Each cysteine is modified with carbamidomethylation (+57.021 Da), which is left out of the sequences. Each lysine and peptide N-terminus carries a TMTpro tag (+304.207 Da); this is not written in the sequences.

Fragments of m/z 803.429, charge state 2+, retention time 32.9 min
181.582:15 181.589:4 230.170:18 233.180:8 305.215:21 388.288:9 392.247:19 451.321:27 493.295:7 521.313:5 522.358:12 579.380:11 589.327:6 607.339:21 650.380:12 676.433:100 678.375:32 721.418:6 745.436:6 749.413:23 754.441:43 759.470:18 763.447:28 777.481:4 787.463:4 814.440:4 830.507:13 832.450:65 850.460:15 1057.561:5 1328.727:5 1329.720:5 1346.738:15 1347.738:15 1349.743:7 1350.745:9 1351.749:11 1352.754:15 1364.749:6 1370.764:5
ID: STNAAT[Phospho]PGAK
Reliability: high
Other contenders: none
Mods: phosphorylation on T6 | Elemental formula: C53[13C]14H115N14[15N]4O24P | Monoisotopic mass: 1604.8420 Da | Protein match: Knob-associated histidine-rich protein (PF3D7_0202000, Q9TY99) | Measured neutral mass: 1604.843 Da
Matched peaks:
  305.215 whole tag
  392.247 b1
  451.321 y1
  493.295 b2
  522.358 y2
  579.380 y3
  589.327 b3-18
  607.339 b3
  650.380 a4
  676.433 y4
  678.375 b4
  721.418 a5
  749.413 b5
  754.441 p-98^2
  759.470 y5-98
  830.507 y6-98
  832.450 b6-98
  1057.561 b9-98

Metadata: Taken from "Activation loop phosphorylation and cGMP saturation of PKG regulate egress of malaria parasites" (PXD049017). Biological source: Plasmodium falciparum 3D7. The sample: strain: 3D7; material: schizonts; treatment: compound 2 for 2 h then washout for 15 min; extract: phosphopeptides (SMOAC TiO2 and Fe-NTA), high pH reversed-phase fraction; tmt mix: PKG-GFP control, pkg T695A and pkg T695E lines (rapamycin treated), 3 biological x 2 technical replicates; fraction: 4. Enzyme used for proteolysis: trypsin. Precursors were fragmented using HCD; instrument: Orbitrap Eclipse.